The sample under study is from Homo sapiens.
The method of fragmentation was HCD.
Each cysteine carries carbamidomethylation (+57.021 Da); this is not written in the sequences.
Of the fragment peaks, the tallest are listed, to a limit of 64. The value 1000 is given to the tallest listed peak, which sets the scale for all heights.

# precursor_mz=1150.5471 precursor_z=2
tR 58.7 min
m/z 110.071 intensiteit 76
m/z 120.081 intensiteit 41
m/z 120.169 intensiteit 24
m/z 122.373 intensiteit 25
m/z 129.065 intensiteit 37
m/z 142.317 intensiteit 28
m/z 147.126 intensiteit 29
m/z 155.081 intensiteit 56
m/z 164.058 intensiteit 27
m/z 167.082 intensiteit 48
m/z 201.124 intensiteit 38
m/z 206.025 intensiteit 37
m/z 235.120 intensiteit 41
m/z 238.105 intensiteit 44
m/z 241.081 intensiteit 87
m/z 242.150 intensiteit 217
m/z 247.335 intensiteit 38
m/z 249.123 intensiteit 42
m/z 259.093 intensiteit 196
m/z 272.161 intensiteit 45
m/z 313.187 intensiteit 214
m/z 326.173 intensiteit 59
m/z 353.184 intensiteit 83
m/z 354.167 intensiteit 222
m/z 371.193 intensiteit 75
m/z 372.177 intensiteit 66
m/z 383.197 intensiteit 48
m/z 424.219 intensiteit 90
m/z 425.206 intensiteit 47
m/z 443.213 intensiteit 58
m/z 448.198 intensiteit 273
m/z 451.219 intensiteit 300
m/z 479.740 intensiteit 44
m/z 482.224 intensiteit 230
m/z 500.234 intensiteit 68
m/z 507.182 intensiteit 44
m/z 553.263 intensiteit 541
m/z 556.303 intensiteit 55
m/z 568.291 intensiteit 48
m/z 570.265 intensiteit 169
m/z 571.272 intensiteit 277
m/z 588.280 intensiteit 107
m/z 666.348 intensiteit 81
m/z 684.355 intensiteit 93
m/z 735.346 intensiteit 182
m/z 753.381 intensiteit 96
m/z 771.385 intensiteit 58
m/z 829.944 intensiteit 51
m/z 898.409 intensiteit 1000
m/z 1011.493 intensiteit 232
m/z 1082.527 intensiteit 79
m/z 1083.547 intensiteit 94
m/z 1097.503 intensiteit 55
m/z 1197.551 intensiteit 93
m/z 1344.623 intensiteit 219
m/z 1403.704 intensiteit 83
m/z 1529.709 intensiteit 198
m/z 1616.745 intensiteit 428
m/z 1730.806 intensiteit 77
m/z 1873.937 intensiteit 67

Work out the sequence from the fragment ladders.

Precursor m/z = 1150.5471, charge = 2+, neutral mass = 2299.080 Da.

Reading the y ions from the C-terminus, with water plus a proton (19.018) as the start:
y? 354.167: +335.149 = a stretch of undetermined residues
y? 451.219: +97.052 = P
y? 588.280: +137.061 = H
y? 735.346: +147.066 = F
y? 898.409: +163.063 = Y
y? 1011.493: +113.084 = L/I
y? 1082.527: +71.034 = A
y? 1197.551: +115.024 = D
y? 1344.623: +147.072 = F
y? 1529.709: +185.086 = tentatively A + N, or G + Q, order unknown
y? 1616.745: +87.036 = S
The gap from the last y ion to the whole peptide (MH+) is 683.34, which corresponds to a stretch of undetermined residues

In the b series, reading runs from the N-terminus and begins at a proton (1.007):
b2 259.093: +258.086 = tentatively E + E
b3 372.177: +113.084 = L/I
b4 500.234: +128.057 = Q
b5 571.272: +71.038 = A
b6 684.355: +113.083 = L/I
b7 771.385: +87.030 = S

Putting the steps together: <gap 258.086>LQALS<gap 185.086>FDALYFHP<gap 335.149>. This is not a full sequence. Read L as L or I.

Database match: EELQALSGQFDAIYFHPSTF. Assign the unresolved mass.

EE weighs 258.085, for the gap of 258.086.
GQ weighs 185.080, for the gap of 185.086.
STF weighs 335.148, for the gap of 335.149.
Calculated mass 2299.080 Da; observed 2299.080 Da.

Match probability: 0.99
Identified fragments: 898.409 [y7], 553.263 [b5-H2O], 1616.745 [y14], 451.219 [y4], 571.272 [b5], 448.198 [int(YFH)], 1011.493 [y8], 482.224 [b4-H2O], 354.167 [y3], 1344.623 [y11], 242.150 [int(LQ)], 313.187 [int(LQA)], 1529.709 [y13], 259.093 [b2], 735.346 [y6], 570.265 [y5-H2O], 588.280 [y5], 753.381 [b7-H2O], 1197.551 [y10], 684.355 [b6], 241.081 [b2-H2O], 353.184 [int(ELQ-H2O)], 666.348 [b6-H2O], 1082.527 [y9], 110.071 [imm(H)], 371.193 [int(ELQ)], 500.234 [b4], 372.177 [b3], 771.385 [b7], 272.161 [int(ALS)], 249.123 [y2-H2O], 235.120 [int(HP)], 120.081 [imm(F)], 201.124 [int(LS)]